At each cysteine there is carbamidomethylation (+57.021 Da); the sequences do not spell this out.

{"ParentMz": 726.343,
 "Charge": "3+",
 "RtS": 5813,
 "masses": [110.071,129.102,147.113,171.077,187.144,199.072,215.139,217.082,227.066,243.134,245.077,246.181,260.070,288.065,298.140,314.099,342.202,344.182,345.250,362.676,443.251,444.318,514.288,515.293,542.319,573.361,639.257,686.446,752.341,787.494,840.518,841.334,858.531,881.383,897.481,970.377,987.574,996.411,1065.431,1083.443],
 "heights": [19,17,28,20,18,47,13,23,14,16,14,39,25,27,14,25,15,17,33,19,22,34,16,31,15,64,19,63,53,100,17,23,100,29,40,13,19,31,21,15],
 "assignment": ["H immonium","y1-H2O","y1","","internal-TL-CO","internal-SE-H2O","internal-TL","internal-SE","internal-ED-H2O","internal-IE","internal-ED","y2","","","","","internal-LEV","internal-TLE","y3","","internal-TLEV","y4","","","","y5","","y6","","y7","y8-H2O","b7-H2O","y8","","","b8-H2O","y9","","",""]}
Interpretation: CEVM[Oxidation]H[Oxidation]GIEDSEATLEVVVK 65%; else other 35%
Neutral mass: 2176.007 Da

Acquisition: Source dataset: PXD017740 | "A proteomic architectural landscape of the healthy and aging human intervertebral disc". The sample comes from Homo sapiens. Spatial proteomics of human lumbar intervertebral discs from a young and an aged cadaver, sampling 11 locations (outer and inner annulus fibrosus, nucleus pulposus and transition zone) across three disc levels to build a reference proteome and describe age-related changes. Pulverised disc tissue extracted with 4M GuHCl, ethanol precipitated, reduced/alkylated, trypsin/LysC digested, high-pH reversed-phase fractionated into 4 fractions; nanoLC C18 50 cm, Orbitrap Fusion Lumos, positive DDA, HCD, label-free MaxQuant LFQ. Sample details: material: intervertebral disc; extract: 4M guanidine hydrochloride extract, tryptic peptides; fraction: high pH reversed-phase fraction 2. Protein cleavage by trypsin. Recorded with HCD fragmentation (instrument: Orbitrap Fusion Lumos).